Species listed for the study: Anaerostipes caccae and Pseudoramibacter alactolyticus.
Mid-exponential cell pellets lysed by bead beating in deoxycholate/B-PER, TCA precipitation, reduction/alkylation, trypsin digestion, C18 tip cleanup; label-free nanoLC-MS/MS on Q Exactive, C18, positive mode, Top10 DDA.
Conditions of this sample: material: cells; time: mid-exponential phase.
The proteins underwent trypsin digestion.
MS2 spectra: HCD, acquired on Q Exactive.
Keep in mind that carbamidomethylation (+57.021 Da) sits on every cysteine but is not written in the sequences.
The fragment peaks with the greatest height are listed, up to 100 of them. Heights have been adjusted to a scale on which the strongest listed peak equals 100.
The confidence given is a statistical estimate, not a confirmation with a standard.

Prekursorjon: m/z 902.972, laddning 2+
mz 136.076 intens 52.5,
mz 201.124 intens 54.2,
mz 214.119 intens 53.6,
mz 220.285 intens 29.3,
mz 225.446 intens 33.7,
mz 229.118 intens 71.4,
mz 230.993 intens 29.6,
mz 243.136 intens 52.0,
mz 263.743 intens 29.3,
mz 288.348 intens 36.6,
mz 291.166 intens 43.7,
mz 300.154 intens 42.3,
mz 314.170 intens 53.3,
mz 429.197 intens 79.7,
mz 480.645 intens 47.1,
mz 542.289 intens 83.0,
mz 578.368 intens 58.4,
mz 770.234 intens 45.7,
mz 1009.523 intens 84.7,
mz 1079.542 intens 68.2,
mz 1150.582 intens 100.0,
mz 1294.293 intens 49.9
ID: DLAELIAMITDNTISGK - 90%
Molecular formula: C77H133N19O28S
Calculated mass: 1803.9288 Da
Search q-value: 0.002
Protein: Aspartyl/glutamyl-tRNA(Asn/Gln) amidotransferase subunit B (gatB, E6MEU3)
Protein positions: 369-385
Observed mass: 1803.929 Da
Order not fixed by the main ion series: D1-L2, M8-I14, S15-K17
Marked peaks:
| m/z | ion |
|---|---|
| 201.124 | a2 |
| 229.118 | b2 |
| 243.136 | int EL |
| 291.166 | y3 |
| 300.154 | b3 |
| 314.170 | int LAE |
| 429.197 | b4 |
| 542.289 | b5 |
| 1079.542 | y10 |
| 1150.582 | y11 |